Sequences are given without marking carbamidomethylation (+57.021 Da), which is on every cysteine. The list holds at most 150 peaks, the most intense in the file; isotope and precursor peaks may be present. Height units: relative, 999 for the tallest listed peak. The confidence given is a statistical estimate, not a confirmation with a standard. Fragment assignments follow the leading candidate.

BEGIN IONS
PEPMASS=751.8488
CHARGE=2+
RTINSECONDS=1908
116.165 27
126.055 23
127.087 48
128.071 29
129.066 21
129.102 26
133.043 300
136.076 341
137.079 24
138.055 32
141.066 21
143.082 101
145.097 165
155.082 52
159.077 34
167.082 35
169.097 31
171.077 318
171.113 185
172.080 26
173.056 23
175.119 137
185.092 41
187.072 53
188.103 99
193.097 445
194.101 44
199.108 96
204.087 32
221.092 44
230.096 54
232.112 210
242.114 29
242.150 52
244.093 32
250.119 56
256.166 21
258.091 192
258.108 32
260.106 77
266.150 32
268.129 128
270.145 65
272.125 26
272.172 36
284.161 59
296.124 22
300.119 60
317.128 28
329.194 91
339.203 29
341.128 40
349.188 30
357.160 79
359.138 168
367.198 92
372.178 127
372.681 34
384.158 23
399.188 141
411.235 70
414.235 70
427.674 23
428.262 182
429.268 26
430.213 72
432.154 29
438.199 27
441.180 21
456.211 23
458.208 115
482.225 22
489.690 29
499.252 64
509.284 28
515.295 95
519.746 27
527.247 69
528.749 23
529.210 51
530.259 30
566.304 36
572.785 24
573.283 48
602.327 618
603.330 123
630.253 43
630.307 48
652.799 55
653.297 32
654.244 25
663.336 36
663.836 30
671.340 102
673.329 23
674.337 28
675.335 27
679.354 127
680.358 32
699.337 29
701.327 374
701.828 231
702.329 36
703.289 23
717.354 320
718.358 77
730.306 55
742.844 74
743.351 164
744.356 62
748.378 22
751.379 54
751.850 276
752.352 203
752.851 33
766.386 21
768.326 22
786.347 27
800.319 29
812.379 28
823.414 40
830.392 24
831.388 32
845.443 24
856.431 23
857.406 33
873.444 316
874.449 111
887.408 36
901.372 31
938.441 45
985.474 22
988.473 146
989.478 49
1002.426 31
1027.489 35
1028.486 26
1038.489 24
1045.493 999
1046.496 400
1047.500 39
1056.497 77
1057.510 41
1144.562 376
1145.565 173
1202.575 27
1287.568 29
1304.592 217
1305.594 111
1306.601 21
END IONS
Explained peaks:
m/z 175.12: y1+
m/z 428.26: y4+
m/z 515.30: y5+
m/z 602.33: y6+
m/z 717.35: y7+
m/z 873.44: y8+
m/z 988.47: y9+
m/z 1045.49: y10+
m/z 1144.56: y11+
m/z 572.79: y11++
m/z 1304.59: y12+
m/z 652.80: y12++
m/z 701.33: y13++
m/z 199.11: b2+
m/z 359.14: b3+
m/z 458.21: b4+
m/z 630.25: b6+
m/z 786.35: b7+
m/z 901.37: b8+
m/z 411.24: y4-NH3+
m/z 699.34: y7-H2O+
m/z 1027.49: y10-H2O+
m/z 1287.57: y12-NH3+
m/z 341.13: b3-H2O+
m/z 171.11: a2+
m/z 430.21: a4+
m/z 742.84: p-H2O++
m/z 751.85: p++
m/z 127.09: internal PG-CO
m/z 155.08: internal PG
m/z 167.08: internal SP-H2O
m/z 173.06: internal GD
m/z 185.09: internal SP
m/z 230.10: internal PC-CO
m/z 232.11: internal CV-CO
m/z 242.11: internal SPG
m/z 258.09: internal PC
m/z 260.11: internal CV
m/z 272.13: internal DK(+27.99)
m/z 317.13: internal CVG
m/z 357.16: internal PCV
m/z 432.15: internal CVGD
m/z 529.21: internal PCVGD
m/z 133.04: imm(C(cam))
m/z 429.27: y4+ M+1
m/z 603.33: y6+ M+1
m/z 653.30: y12++ M+1
m/z 701.83: y13++ M+1
m/z 702.33: y13++ M+2
m/z 718.36: y7+ M+1
m/z 752.35: p++ M+1
m/z 752.85: p++ M+2
m/z 874.45: y8+ M+1
m/z 989.48: y9+ M+1
m/z 1028.49: y10-H2O+ M+1
m/z 1046.50: y10+ M+1
m/z 1047.50: y10+ M+2
m/z 1145.57: y11+ M+1
m/z 1305.59: y12+ M+1
m/z 1306.60: y12+ M+2
Hits:
  TPCVGDK(+27.99)DSSPGVR, probability 0.90
PTMs: formylation on K7
Molecular formula: C60H99N19O24S
Error: -0.0 ppm
Backbone bonds with an ion: 11 of 13
From protein: Aggrecan core protein (ACAN, P16112)

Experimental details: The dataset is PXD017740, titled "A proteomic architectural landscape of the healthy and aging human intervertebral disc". Source organism: Homo sapiens. Conditions of this sample: material: intervertebral disc; extract: 4M guanidine hydrochloride extract, tryptic peptides; fraction: high pH reversed-phase fraction 2. Digestion of the proteins employed trypsin. Peptides were fragmented with HCD and the spectra were recorded on Orbitrap Fusion Lumos.